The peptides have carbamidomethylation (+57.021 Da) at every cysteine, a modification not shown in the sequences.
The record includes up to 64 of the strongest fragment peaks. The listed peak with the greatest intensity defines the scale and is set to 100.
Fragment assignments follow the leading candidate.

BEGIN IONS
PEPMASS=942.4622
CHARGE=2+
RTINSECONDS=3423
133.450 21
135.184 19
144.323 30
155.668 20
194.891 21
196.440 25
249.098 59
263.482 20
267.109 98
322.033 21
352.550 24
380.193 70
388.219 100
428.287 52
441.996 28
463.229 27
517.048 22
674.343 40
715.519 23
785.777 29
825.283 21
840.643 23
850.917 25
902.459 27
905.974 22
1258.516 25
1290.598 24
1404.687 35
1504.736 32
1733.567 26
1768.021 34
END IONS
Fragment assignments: 249.10 b2-H2O | 267.11 b2 | 380.19 b3 | 388.22 y4 | 463.23 b4-H2O | 674.34 y7 | 902.46 y9 | 1290.60 y12 | 1504.74 y14
Best hit: EHLTLCEVEVTGQPSGK
Certainty: 90%
Close rivals: none in contention
PTMs: only the fixed ones
Theoretical neutral mass: 1882.9095 Da
Precursor mass error: +0.2 ppm
Bond coverage: 6 of 16
Neutral mass: 1882.910 Da

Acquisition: The sample was sourced from Sparus aurata. Experimental condition: material: skin mucus; treatment: hypoxia. The enzyme used for digestion was trypsin. The data come from Q Exactive.